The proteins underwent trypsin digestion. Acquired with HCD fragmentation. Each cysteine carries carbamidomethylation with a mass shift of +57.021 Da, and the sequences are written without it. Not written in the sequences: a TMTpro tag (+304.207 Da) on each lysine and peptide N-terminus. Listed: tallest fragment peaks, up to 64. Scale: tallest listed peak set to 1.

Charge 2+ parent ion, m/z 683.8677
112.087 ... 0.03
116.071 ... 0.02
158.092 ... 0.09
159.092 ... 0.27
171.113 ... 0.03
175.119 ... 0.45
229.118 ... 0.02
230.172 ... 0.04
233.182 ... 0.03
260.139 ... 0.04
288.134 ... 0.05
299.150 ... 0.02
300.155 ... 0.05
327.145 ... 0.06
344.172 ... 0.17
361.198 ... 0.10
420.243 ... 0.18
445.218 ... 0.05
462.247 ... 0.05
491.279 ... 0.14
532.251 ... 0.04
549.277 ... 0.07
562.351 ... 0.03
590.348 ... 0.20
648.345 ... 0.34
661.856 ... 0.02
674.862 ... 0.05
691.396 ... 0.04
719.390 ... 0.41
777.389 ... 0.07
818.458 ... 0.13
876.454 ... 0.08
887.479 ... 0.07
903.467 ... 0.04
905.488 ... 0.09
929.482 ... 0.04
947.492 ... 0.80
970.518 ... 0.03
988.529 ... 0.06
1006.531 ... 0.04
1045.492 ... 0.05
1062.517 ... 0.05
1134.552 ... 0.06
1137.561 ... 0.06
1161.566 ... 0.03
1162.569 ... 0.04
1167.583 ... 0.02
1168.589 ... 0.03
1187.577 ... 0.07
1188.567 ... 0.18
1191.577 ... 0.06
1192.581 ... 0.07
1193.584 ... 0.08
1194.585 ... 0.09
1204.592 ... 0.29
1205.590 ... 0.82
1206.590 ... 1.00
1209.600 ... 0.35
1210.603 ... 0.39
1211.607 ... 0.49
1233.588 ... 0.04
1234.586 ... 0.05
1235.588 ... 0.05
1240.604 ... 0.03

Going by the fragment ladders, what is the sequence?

The 2+ precursor ion, m/z 683.8677, has neutral mass 1365.721 Da.

y ladder from the C-terminus, baseline water + proton = 19.018:
y1 175.119: +156.101 = R
y2 361.198: +186.079 = W
y3 462.247: +101.049 = T
y4 549.277: +87.030 = S
y5 648.345: +99.068 = V
y6 777.389: +129.044 = E
y7 876.454: +99.065 = V
y8 947.492: +71.038 = A
From the last y ion to the intact peptide (MH+): 419.24 = D with the terminal +304.21

b series | from N-terminus | start H+ (1.007):
b1 420.243: +419.236 = D with the terminal +304.21
b2 491.279: +71.036 = A
b3 590.348: +99.069 = V
b4 719.390: +129.042 = E
b5 818.458: +99.068 = V
b6 905.488: +87.030 = S
b7 1006.531: +101.043 = T
Subtract the last b ion from the whole peptide (MH+, less water): 342.19 = a gap that may be R + W (this step gives no order)

Matched to DAVEVSTWR, 1365.721 Da calc.

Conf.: 99%
Ion assignments: 175.119 [y1]; 361.198 [y2]; 462.247 [y3]; 549.277 [y4]; 648.345 [y5]; 777.389 [y6]; 876.454 [y7]; 947.492 [y8]; 420.243 [b1]; 491.279 [b2]; 590.348 [b3]; 719.390 [b4]; 818.458 [b5]; 905.488 [b6]; 1006.531 [b7]; 158.092 [y1-NH3]; 344.172 [y2-NH3]; 445.218 [y3-NH3]; 532.251 [y4-NH3]; 929.482 [y8-H2O]; 887.479 [b6-H2O]; 988.529 [b7-H2O]; 562.351 [a3]; 691.396 [a4]; 674.862 [precursor-H2O(2+)]; 171.113 [internal AV]; 229.118 [internal VE]; 260.139 [internal TW-CO]; 288.134 [internal TW]; 300.155 [internal AVE]; 112.087 [R-NH3 immonium]; 159.092 [W immonium]